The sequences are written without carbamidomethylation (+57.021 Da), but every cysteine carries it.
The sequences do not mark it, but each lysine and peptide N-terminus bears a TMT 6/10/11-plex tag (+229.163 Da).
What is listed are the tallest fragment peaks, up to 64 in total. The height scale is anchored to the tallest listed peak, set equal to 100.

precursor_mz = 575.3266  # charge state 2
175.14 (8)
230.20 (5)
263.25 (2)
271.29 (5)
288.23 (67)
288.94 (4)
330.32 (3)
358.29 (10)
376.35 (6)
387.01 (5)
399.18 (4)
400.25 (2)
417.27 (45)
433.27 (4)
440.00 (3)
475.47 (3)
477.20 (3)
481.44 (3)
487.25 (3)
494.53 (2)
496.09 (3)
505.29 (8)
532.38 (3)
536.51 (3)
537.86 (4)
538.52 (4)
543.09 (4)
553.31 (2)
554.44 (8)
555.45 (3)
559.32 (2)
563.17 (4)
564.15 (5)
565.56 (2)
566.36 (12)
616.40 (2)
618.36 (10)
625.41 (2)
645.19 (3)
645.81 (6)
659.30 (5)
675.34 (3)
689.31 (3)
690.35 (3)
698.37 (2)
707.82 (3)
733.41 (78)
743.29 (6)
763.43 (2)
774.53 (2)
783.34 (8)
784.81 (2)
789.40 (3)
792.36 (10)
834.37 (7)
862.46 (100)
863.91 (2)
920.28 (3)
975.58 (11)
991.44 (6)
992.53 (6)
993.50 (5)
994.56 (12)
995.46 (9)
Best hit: QFLDEIR
Certainty: firm, 99%
Elemental formula: C49[13C]4H85N12[15N]O15 | Monoisotopic mass: 1148.6393 Da | Bonds covered: 6 of 6 | Protein: E3 ubiquitin-protein ligase (PAPYR_5673, A0ABQ8UGX6) | Protein positions: 1862-1868 | Taxon: Paratrimastix pyriformis
Assigned peaks: y1 (175.14); y2 (288.23); y3 (417.27); y4 (532.38); y6 (792.36); b1 (358.29); b2 (505.29); b3 (618.36); b4 (733.41); b5 (862.46); b6 (975.58); y2-NH3 (271.29); b2-H2O (487.25); a1 (330.32); parent-H2O(2+) (566.36)

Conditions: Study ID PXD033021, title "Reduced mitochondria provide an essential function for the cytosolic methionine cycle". Organism: Paratrimastix pyriformis. Proteolytic enzyme: trypsin. Instrument: Orbitrap Fusion (fragmentation by CID). Expect fragment mass errors of up to 0.5 m/z.